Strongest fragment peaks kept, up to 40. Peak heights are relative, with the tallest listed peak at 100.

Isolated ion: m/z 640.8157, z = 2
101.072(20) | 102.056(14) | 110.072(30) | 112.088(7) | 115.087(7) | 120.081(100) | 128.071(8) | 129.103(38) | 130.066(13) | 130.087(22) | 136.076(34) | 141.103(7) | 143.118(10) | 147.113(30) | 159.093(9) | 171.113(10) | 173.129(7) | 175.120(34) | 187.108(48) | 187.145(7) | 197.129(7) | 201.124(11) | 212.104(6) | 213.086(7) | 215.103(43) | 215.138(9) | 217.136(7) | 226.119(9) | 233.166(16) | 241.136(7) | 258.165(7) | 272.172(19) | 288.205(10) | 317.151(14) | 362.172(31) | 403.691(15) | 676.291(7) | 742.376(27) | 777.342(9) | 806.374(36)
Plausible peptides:
1) DVFLPSVDNM(+15.99)K (confidence 0.90)
PTMs: oxidation on M10; Calculated monoisotopic mass: 1279.6118 Da; Mass error: +3.9 ppm; Matched intensity: 52%; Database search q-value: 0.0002; From protein: VIP36-like protein (LMAN2L, Q9H0V9); Residues: 288-298; Precursor neutral mass: 1279.617 Da; Residues whose order the peaks leave open: D1-V2, P5-M10
Fragment ions:
120.081,imm. F
129.103,y1-H2O
130.087,y1-NH3
147.113,y1
187.108,a2
215.103,b2
362.172,b3
403.691,y7^2
742.376,y7-CH4SO
806.374,y7

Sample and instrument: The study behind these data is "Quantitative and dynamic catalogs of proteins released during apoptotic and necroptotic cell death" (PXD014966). Taxon: Homo sapiens. Conditions of this sample: time: 7 h; method: label-free. Digestion was done with trypsin. The method of fragmentation was HCD.